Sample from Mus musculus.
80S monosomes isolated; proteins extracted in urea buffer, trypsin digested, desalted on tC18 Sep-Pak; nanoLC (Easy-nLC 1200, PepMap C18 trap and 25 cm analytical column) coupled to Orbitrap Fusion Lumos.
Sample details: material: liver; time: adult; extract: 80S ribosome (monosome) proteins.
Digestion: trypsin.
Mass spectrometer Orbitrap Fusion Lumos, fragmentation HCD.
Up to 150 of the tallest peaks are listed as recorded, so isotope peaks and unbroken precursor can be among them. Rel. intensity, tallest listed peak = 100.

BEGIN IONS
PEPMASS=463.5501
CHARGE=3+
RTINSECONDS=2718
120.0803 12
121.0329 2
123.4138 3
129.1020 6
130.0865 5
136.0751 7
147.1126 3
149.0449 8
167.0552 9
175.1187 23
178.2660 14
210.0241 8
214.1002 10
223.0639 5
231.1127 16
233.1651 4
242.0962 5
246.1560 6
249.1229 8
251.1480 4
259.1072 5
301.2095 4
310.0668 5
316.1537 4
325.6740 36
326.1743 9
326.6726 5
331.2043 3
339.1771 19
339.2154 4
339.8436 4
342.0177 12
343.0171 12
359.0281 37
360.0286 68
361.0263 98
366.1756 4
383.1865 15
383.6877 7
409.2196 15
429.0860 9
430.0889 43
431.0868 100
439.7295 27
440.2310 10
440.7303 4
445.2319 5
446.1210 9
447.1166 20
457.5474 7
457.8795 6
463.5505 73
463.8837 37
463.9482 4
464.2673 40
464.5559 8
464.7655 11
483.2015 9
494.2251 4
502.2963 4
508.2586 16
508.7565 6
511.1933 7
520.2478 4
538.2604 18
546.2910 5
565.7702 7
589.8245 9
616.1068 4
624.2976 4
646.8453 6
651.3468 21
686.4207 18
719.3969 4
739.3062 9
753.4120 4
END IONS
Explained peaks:
y(1)+	175.1187
y(5)++	325.6740
y(6)++	383.1865
y(7)++	439.7295
y(8)++	508.2586
y(8)+++	339.1771
y(9)++	565.7702
b(2)+	259.1072
b(4)+	511.1933
b(6)+	739.3062
y(3)-NH3+	445.2319
a(2)+	231.1127
a(4)+	483.2015
parent-H2O+++	457.5474
parent+++	463.5505
int DHL	366.1756
immonium F	120.0803
y(5)++ iso1	326.1743
y(5)++ iso2	326.6726
y(6)++ iso1	383.6877
y(7)++ iso1	440.2310
y(7)++ iso2	440.7303
parent-H2O+++ iso1	457.8795
parent+++ iso1	463.8837
y(8)++ iso1	508.7565
Rank 1: (-17.03)-QFDHLDSTMRR, probability 0.99
Modifications: cyclisation to pyroglutamate on the N-terminus; Chemical formula: C58H89N19O19S; Theoretical neutral mass: 1387.6303 Da; Share of listed intensity explained: 34%; Bond coverage: 6 of 10; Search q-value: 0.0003; Protein match: Formimidoyltransferase-cyclodeaminase (Ftcd, Q91XD4); Protein positions: 383-393; Observed mass: 1387.628 Da